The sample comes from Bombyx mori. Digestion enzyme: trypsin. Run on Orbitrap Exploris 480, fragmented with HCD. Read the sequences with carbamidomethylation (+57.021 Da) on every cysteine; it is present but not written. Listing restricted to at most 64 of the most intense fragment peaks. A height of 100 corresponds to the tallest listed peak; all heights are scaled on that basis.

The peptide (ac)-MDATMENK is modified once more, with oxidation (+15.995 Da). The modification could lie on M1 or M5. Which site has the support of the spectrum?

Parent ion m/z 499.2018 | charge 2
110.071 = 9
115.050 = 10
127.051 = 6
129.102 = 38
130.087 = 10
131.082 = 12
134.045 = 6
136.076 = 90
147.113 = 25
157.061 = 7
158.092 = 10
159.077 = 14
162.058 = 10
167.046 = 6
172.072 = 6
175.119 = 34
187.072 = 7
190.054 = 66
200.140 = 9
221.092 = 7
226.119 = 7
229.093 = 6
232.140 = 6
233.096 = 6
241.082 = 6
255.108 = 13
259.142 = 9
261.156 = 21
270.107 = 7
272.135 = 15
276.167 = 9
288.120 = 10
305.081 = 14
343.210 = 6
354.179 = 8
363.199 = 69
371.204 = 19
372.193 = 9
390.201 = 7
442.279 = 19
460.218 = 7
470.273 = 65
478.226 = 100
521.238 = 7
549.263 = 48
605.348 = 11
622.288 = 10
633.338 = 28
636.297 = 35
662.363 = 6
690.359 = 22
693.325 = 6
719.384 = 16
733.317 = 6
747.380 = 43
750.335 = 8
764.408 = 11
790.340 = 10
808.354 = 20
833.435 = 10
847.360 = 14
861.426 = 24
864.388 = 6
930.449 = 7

Assigned site M1: (ac)-M(ox)DATMENK. The modification must be on M1, not on M5, to fit b1 at 190.054, b2 at 305.081 and y7 at 808.354.

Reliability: near certain
Annotation:
m/z 147.113: y1 +K
m/z 261.156: y2 +N
m/z 390.201: y3 +E
m/z 521.238: y4 +M
m/z 622.288: y5 +T
m/z 693.325: y6 +A
m/z 808.354: y7 +D
m/z 190.054: b1 +(ac)-M(ox)
m/z 305.081: b2 +D
m/z 129.102: y1-H2O
m/z 130.087: y1-NH3
m/z 372.193: y3-H2O
m/z 790.340: y7-H2O
m/z 241.082: b2-CH4SO
m/z 162.058: a1
Further peaks fit a co-eluting peptide: DRVVYGGNSADSTR (3+, m/z 499.57): y1 175.119, b2 272.135, y2 276.167, y3 363.199, b3 371.204, b4 470.273, y4 478.226, y5 549.263, b5 633.338, y6 636.297, b6 690.359, b7 747.380, y7 750.335, b8 861.426, y9 864.388